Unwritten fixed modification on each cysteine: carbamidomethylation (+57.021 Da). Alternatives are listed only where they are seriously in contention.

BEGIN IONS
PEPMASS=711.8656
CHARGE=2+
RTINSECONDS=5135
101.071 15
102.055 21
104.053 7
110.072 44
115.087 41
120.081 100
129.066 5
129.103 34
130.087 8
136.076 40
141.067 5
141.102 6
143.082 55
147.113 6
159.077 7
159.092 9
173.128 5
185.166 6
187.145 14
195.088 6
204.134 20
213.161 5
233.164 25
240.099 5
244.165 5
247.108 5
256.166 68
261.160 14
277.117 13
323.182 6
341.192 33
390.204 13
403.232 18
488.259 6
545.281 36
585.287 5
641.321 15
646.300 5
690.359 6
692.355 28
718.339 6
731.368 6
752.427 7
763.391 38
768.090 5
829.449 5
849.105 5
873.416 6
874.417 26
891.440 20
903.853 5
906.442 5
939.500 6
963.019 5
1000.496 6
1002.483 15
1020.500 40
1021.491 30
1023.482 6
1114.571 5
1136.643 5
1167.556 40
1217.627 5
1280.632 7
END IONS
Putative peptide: [+43.0058]-VLFEQAFGFHGK
Confidence: confident
Modifications: carbamylation on the N-terminus
Elemental formula: C68H95N17O17
Calculated mass: 1421.7092 Da
Mass error: +5.2 ppm
Matched intensity: 75%
Cleavages seen: 11 of 11
Protein match: REST corepressor 2 (RCOR2, Q8IZ40)
Position in protein: 141-152
Species: Homo sapiens
Measured neutral mass: 1421.717 Da
Explained peaks:
101.071,immonium Q
102.055,immonium E
110.072,immonium H
115.087,a1
120.081,immonium F
129.103,y1-H2O
130.087,y1-NH3
143.082,b1
147.113,y1
195.088,int(HG)
204.134,y2
233.164,int(LF-CO)
256.166,b2
261.160,int(LF)
277.117,int(FE)
323.182,y3-H2O
341.192,y3
390.204,int(LFE)
403.232,b3
488.259,y4
545.281,y5
692.355,y6
731.368,b6
763.391,y7
874.417,y8-NH3
891.440,y8
1002.483,y9-H2O
1020.500,y9
1167.556,y10
1280.632,y11

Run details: Source organism: Homo sapiens. Conditions of this sample: strain: U2OS; treatment: untreated; time: 0 h; extract: His10-SUMO-2 conjugate purification (denaturing). Enzymatic digestion was performed using trypsin. Fragmentation | HCD.